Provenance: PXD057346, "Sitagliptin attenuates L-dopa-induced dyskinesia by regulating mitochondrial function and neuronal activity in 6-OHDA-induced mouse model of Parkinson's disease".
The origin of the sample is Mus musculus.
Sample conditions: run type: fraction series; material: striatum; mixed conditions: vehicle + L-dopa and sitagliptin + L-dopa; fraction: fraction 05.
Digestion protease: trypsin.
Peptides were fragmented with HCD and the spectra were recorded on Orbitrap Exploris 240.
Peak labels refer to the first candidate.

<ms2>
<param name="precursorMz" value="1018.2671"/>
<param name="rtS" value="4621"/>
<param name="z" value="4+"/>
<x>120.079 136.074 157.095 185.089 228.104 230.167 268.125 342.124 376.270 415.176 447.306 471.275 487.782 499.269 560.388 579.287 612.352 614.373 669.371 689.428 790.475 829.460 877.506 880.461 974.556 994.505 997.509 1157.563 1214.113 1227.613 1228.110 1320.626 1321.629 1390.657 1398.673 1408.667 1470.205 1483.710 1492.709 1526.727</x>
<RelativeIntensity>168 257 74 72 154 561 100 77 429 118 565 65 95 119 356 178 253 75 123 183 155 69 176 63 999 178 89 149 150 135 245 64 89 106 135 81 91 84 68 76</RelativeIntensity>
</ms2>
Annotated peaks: [(376.270, "y1 +K[TMT6plex]"), (447.306, "y2 +A"), (560.388, "y3 +L"), (689.428, "y4 +E"), (790.475, "y5 +T"), (877.506, "y6 +S"), (974.556, "y7 +P"), (487.782, "y7 2+"), (499.269, "b4"), (612.352, "b5 +L"), (669.371, "b6 +G"), (880.461, "b8 +PN"), (994.505, "b9 +N"), (1157.563, "b10 +Y"), (579.287, "b10 2+"), (1320.626, "b11 +Y"), (1227.613, "b19 2+"), (471.275, "a4"), (157.095, "int(PS-CO)"), (185.089, "int(PS)"), (342.124, "int(PED)"), (415.176, "int(PSTE)"), (614.373, "int(QQK[TMT6plex])"), (120.079, "imm. F"), (136.074, "imm. Y"), (230.167, "tag ion"), (1228.110, "b19 2+ isotope"), (1321.629, "b11 isotope")]
Call: RGWVLGPNNYYSFASQQQK[TMT6plex]PEDSTIPSTELAK[TMT6plex] [probable]
Modified residues: a TMT 6/10/11-plex tag on K19 and a TMT 6/10/11-plex tag on K32 | Explained intensity: 83% | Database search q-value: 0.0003 | From protein: 26S proteasome non-ATPase regulatory subunit 8 (Psmd8, Q9CX56) | Location: 309-340 | Protein's organism: Mus musculus | Measured neutral mass: 4069.039 Da | Residues whose order the peaks leave open: R1-V4, P7-N8, S12-K19, P20-I25